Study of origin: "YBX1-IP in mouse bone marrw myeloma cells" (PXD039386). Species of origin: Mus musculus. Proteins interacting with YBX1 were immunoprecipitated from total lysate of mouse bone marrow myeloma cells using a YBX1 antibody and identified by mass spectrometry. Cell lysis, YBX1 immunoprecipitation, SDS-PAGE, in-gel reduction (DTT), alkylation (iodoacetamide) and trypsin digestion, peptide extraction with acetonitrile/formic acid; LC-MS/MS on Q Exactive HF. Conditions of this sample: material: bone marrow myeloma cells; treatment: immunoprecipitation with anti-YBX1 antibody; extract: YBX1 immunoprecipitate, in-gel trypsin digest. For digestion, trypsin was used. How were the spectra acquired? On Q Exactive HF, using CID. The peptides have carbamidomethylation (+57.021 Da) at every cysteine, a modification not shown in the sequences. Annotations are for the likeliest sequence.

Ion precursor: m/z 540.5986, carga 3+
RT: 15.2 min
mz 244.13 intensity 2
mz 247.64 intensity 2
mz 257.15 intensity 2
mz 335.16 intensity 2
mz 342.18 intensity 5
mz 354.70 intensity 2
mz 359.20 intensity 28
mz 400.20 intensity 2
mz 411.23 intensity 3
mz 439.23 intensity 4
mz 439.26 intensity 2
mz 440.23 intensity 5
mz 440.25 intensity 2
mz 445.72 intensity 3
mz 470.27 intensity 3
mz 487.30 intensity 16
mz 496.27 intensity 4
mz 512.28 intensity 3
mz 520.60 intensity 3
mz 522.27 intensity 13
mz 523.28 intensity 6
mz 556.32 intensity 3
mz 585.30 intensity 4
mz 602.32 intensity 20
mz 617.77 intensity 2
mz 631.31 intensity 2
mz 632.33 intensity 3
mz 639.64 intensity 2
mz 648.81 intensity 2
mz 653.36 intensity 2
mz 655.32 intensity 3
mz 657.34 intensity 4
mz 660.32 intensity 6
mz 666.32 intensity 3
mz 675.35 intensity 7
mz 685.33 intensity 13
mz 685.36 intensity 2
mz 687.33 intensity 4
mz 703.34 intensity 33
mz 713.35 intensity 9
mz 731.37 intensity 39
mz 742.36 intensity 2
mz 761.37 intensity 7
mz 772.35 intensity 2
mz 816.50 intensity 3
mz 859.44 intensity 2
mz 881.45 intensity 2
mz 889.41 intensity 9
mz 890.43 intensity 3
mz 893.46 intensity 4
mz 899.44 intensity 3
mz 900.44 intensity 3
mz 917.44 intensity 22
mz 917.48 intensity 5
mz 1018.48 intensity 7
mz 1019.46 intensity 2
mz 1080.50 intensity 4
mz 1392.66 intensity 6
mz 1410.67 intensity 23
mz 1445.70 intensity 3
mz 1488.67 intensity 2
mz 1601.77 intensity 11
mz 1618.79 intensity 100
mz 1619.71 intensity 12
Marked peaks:
ion	m/z
y3 +PSR	359.20
y4 +K	487.30
y5 +D	602.32
y6 +E	731.37
y7 +W	917.44
y8 +Y	1080.50
y10 2+ +QT	655.32
y11 +T(-h2o)	1392.66
b4	439.23
b6 +TY	703.34
b7 +W	889.41
b8 +E	1018.48
y3-NH3	342.18
y4-NH3	470.27
y5-NH3	585.30
y6-H2O	713.35
y7-H2O	899.44
b5-H2O	522.27
b6-H2O	685.33
a6	675.35
internal DK	244.13
y7-H2O M+1	900.44
Putative IDs:
- QVT(-h2o)QTYWEDKPSR (prob. 60%)
- QVTQT(-h2o)YWEDKPSR (prob. 25%)
Protein: Thrombospondin-2 (Thbs2, Q03350); Location: 1044-1056; Organism: Mus musculus